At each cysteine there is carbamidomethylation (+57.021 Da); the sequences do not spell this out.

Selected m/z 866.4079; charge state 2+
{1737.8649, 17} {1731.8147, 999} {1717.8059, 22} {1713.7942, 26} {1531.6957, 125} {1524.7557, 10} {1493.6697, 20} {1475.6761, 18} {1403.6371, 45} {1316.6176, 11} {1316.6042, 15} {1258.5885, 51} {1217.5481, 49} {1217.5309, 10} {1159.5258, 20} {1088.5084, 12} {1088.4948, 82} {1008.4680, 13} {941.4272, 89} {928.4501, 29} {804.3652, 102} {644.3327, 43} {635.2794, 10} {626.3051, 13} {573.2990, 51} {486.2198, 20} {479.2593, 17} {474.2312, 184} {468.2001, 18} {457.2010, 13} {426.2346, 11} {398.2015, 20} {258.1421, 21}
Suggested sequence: SIGASVEFHCAVPSDR
Certainty: firm
Formula: C73H114N22O25S
Theoretical neutral mass: 1730.8046 Da
Mass error: -1.9 ppm
Intensity explained: 88%
Bond coverage: 11 of 15
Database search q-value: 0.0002
Protein match: Basement membrane-specific heparan sulfate proteoglycan core protein (HSPG2, P98160)
Protein positions: 3412-3427
Ion assignments: b3 (258.1421), b5-H2O (398.2015), y4-NH3 (457.2010), int HCAV (468.2001), y4 (474.2312), y5 (573.2990), b7 (644.3327), y7 (804.3652), b9 (928.4501), y8 (941.4272), b10 (1088.4948), b11 (1159.5258), y10 (1217.5309), b12 (1258.5885), y11 (1316.6042), y12 (1403.6371), y14 (1531.6957), prec (1731.8147)

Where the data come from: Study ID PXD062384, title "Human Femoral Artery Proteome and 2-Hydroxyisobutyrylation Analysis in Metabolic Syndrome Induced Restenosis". Sample: Homo sapiens. Proteins were cut into peptides with trypsin. Acquisition was done on timsTOF Pro. These are deconvoluted peaks, so an ion of higher charge, the precursor included, can appear at its 1+ m/z.